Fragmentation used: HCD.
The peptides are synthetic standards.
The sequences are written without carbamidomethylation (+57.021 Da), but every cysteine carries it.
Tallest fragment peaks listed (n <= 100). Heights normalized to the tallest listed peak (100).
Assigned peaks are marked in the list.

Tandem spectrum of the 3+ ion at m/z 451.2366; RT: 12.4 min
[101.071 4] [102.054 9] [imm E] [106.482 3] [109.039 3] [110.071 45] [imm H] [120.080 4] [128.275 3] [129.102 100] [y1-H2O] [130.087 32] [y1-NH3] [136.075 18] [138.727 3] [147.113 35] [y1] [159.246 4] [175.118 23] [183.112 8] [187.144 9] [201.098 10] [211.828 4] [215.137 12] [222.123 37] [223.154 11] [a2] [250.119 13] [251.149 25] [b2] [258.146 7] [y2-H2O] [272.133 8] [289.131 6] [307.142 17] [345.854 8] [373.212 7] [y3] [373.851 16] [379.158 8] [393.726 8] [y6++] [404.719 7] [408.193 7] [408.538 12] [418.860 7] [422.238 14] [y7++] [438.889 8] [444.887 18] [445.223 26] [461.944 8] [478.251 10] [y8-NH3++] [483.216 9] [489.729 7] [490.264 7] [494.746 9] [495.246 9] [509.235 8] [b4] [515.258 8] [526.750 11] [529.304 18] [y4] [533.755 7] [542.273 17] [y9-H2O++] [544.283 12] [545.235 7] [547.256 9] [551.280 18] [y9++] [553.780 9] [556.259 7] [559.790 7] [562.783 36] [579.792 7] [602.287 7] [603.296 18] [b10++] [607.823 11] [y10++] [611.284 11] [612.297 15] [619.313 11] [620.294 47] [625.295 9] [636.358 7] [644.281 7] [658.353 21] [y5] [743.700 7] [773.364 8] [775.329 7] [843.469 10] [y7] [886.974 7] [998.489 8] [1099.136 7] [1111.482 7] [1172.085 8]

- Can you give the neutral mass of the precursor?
  In daltons, 1350.688, from (m/z − 1.00728) × 3.

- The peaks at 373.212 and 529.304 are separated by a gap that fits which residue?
  Observed difference: 156.092. Matching residue: arginine (R). Residue mass: 156.101.

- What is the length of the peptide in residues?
  11 residues in total.

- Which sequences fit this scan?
  #1 HLEEGKERPEK (99%)

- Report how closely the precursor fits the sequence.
  The m/z should be 451.2370 in theory, so the error is -0.9 ppm.

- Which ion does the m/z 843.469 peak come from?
  The ion observed at m/z 843.469 is y7. It represents the last 7 residues (GKERPEK), charge 1+.

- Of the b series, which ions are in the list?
  b2, b4 and b10.

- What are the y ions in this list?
  y1, y3, y4, y5, y6, y7, y9 and y10.